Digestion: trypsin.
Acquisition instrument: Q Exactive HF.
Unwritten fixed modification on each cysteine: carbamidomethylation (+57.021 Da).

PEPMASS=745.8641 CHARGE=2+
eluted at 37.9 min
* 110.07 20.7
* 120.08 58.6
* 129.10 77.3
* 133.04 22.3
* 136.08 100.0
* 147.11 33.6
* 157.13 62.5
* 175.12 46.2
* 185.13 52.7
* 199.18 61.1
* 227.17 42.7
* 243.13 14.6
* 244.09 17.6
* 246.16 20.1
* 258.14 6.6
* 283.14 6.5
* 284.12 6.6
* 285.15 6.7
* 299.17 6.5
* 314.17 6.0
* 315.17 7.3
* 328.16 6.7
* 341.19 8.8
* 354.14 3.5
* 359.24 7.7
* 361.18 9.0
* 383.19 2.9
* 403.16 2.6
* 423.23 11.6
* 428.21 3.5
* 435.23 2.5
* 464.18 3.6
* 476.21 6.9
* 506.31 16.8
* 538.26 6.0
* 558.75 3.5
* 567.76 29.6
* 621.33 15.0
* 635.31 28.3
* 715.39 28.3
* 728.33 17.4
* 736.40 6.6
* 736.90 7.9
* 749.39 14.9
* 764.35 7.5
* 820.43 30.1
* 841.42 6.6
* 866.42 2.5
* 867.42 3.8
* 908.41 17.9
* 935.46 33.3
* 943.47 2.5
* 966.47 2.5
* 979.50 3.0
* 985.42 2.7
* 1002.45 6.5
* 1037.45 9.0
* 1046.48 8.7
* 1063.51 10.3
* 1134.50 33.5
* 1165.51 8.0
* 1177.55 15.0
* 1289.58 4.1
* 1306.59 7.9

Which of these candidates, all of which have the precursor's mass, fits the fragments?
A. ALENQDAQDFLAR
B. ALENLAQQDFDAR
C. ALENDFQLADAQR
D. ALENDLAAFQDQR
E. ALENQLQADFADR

Chosen: A (ALENQDAQDFLAR). Matches (b and y ions) = 15 for A, 9 for B, 7 for C, 7 for D and 9 for E.

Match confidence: 99%
Interpreted peaks:
- 157.13: a2
- 120.08: imm(F)
- 185.13: b2
- 175.12: y1
- 935.46: y8
- 820.43: y7
- 246.16: y2
- 506.31: y4
- 621.33: y5
- 1177.55: y10
- 749.39: y6
- 1063.51: y9
- 1046.48: y9-NH3
- 1306.59: y11
- 359.24: y3
- 314.17: b3
- 538.26: b5-H2O
- 1289.58: y11-NH3
- 428.21: b4
- 985.42: b9